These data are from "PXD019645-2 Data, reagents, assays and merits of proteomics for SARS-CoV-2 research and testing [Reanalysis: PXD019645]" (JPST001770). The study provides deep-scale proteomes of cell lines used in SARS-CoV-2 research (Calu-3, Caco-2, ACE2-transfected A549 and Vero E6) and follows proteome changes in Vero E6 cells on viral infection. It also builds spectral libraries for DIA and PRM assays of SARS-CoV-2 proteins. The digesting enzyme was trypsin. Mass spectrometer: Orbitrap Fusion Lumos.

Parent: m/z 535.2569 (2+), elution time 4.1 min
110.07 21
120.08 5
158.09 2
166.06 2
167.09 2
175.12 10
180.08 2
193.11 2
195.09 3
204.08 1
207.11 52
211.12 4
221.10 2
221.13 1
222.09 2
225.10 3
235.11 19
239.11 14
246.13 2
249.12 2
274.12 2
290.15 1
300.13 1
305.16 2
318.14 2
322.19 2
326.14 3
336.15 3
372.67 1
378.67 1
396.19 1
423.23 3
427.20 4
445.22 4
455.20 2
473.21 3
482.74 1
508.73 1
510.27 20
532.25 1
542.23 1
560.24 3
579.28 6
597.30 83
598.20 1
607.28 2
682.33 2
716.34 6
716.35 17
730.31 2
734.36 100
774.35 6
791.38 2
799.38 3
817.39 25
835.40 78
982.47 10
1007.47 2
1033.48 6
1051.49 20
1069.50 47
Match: SFTHSSTFR
Estimated probability: 99%
Other contenders: none
Modified residues: none | Chemical formula: C47H68N14O15 | Calculated mass: 1068.4989 Da | Intensity explained: 87% | Backbone bonds with an ion: 8 of 8 | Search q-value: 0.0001 | Measured neutral mass: 1068.499 Da | Stretches of unproven order: none
Annotated peaks:
175.12 → y1
322.19 → y2
423.23 → y3
510.27 → y4
597.30 → y5
734.36 → y6
835.40 → y7
982.47 → y8
235.11 → b2
336.15 → b3
473.21 → b4
560.24 → b5
158.09 → y1-NH3
305.16 → y2-NH3
579.28 → y5-H2O
716.35 → y6-H2O
817.39 → y7-H2O
482.74 → y8-H2O^2
318.14 → b3-H2O
455.20 → b4-H2O
542.23 → b5-H2O
730.31 → b7-H2O
207.11 → a2
445.22 → a4
532.25 → a5
1069.50 → parent
211.12 → internal TH-CO
221.10 → internal TH-H2O
221.13 → internal FT-CO
225.10 → internal HS
239.11 → internal TH
249.12 → internal FT
326.14 → internal THS
110.07 → H immonium
120.08 → F immonium